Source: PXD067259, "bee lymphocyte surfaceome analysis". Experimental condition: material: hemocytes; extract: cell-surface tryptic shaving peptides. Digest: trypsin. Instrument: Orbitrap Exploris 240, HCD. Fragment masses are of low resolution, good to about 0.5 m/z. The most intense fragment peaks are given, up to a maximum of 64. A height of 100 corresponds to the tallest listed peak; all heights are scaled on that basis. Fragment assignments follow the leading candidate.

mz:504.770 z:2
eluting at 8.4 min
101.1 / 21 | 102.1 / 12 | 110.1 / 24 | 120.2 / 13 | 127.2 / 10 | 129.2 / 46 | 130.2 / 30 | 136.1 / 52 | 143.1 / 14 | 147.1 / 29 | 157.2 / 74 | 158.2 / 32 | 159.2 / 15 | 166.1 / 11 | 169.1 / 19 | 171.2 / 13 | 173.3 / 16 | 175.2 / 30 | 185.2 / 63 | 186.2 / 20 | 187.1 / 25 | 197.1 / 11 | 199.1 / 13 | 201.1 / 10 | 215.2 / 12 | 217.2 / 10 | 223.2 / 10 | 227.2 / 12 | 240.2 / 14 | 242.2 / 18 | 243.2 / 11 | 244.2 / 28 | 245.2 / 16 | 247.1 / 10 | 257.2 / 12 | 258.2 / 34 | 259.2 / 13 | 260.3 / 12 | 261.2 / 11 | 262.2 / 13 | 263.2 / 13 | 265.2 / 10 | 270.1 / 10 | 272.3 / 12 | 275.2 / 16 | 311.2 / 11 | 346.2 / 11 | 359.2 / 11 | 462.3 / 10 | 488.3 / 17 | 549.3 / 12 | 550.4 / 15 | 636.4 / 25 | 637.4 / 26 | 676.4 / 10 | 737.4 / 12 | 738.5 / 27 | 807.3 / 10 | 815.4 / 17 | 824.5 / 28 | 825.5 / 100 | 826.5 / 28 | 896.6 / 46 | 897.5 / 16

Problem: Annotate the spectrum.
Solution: 157.2 (a2); 185.2 (b2); 175.2 (y1); 824.5 (y8); 244.2 (a3 or y2-H2O); 636.4 (y6); 275.2 (y5++); 262.2 (y2); 737.4 (y7); 549.3 (y5); 272.3 (b3); 462.3 (y4)

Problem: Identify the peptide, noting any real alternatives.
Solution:
* IASTSSSLSR [99%]

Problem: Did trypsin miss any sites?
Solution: None were missed.

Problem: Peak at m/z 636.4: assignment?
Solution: m/z 636.4 is due to y6, that is, the last 6 residues (SSSLSR), charge 1+.